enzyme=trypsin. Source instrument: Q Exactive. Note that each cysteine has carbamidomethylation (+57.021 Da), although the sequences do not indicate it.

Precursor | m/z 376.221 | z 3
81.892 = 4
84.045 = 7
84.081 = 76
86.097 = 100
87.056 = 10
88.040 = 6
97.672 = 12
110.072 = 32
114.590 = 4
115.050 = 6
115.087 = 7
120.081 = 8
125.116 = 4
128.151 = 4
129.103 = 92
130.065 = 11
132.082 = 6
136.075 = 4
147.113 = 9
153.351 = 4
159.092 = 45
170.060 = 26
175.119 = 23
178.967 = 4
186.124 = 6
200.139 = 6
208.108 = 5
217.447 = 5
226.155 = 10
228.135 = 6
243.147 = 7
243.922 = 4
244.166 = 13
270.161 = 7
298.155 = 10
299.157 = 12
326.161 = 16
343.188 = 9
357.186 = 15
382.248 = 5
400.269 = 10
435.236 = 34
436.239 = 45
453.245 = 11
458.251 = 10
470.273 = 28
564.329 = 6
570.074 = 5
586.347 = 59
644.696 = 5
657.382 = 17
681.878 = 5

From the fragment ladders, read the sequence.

The precursor appears at m/z 376.221 with charge 3+; its neutral mass is 1125.641 Da.

The y series goes from the C-terminus, and its starting value is water plus a proton (19.018):
y1 147.113: +128.095 = K
y2 244.166: +97.053 = P
y3 400.269: +156.103 = R
y4 586.347: +186.078 = W
y5 657.382: +71.035 = A
Last y ion to MH+: 469.27 = an unresolved gap

The b ions, taken from the N-terminus, build up from a proton (1.007):
b? 115.050: +114.043 = possibly N, or G + G
b? 243.147: +128.097 = K
b? 357.186: +114.039 = N
b? 470.273: +113.087 = L/I

Putting the steps together: [114.043 Da]KNLAWRPK. This is not a full sequence. Any L could be I.

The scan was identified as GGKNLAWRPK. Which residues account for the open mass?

GG accounts for the 114.043 gap (calc. 114.043).
Peptide mass: 1125.641 Da (calculated).

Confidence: secure
Peak identities:
84.081 imm. K-NH3
86.097 imm. L/I
87.056 a2
115.050 b2
129.103 y1-H2O
147.113 y1
159.092 imm. W
226.155 y2-H2O
243.147 b3
244.166 y2
357.186 b4
400.269 y3
453.245 b5-NH3
470.273 b5
586.347 y4
657.382 y5